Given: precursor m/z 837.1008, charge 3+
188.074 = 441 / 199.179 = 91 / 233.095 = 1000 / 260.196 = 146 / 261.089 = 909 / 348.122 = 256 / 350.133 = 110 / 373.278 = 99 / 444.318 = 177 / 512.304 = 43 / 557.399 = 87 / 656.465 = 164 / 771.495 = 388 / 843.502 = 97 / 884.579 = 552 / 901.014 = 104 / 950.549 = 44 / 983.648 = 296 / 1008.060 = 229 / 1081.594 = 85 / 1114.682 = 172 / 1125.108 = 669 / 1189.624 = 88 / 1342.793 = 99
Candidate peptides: {"MESFDVDTGGKDLMVLDVLALIK": "99%"}
Modified residues: none; Formula: C111H185N25O36S2; Calculated monoisotopic mass: 2508.2855 Da; Error: -2.0 ppm; From protein: Succinate dehydrogenase iron-sulfur subunit (sdhB, Q88FA8); Residues: 19-41; Residues the ladder does not order: T8-K11, D12-L13, I22-K23
Annotation:
188.074 = 441 = ? / 199.179 = 91 = ? / 233.095 = 1000 = a2 / 260.196 = 146 = y2 / 261.089 = 909 = b2 / 348.122 = 256 = b3 / 350.133 = 110 = int SFD / 373.278 = 99 = y3 / 444.318 = 177 = y4 / 512.304 = 43 = ? / 557.399 = 87 = y5 / 656.465 = 164 = y6 / 771.495 = 388 = y7 / 843.502 = 97 = y16++ / 884.579 = 552 = y8 / 901.014 = 104 = y17++ / 950.549 = 44 = y18++ / 983.648 = 296 = y9 / 1008.060 = 229 = y19++ / 1081.594 = 85 = y20++ / 1114.682 = 172 = y10 / 1125.108 = 669 = y21++ / 1189.624 = 88 = y22++ / 1342.793 = 99 = y12

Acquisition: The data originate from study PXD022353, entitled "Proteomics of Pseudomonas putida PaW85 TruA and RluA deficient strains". In terms of species, the sample is from Pseudomonas putida KT2440. The proteins were cleaved with trypsin. The instrument was LTQ Orbitrap XL.